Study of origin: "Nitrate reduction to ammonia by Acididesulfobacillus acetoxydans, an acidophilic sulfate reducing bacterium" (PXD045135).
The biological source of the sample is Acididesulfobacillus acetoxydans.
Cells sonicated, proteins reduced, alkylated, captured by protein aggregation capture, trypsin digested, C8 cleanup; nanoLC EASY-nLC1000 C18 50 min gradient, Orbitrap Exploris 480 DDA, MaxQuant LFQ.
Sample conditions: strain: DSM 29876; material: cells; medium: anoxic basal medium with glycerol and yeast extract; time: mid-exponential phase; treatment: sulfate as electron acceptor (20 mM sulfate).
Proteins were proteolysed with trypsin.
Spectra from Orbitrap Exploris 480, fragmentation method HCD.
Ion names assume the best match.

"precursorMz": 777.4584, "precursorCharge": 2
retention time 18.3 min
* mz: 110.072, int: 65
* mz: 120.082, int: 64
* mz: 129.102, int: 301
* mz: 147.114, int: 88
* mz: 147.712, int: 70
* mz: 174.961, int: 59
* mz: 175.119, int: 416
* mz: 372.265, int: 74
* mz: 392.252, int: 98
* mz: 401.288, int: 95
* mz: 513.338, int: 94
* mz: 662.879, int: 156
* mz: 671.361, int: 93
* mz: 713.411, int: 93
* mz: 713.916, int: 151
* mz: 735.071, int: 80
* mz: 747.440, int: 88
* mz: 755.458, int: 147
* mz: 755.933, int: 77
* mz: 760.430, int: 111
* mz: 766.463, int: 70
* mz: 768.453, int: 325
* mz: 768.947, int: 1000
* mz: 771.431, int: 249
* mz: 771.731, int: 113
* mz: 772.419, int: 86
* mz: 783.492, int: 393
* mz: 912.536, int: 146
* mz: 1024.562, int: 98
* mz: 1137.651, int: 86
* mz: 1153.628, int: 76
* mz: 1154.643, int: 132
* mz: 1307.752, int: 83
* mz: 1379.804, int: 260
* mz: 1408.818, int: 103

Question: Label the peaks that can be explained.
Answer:
- 175.119: y1
- 401.288: y3
- 783.492: y6
- 392.252: y6 2+
- 912.536: y7
- 1154.643: y9
- 662.879: y11 2+
- 713.411: y12 2+
- 513.338: b5
- 771.431: b7
- 1024.562: b9
- 1153.628: b10
- 1379.804: b12
- 766.463: y6-NH3
- 1137.651: y9-NH3
- 1307.752: y11-NH3
- 768.453: precursor-H2O 2+
- 768.947: precursor-NH3 2+
- 713.916: y12 2+ M+1

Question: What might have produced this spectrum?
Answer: KTGIIEEPREILR (very strong)

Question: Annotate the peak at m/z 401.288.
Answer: m/z: 401.288 | Ion: y3 | Description: the last 3 residues (ILR), charge 1+

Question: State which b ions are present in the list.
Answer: b5, b7, b9, b10 and b12.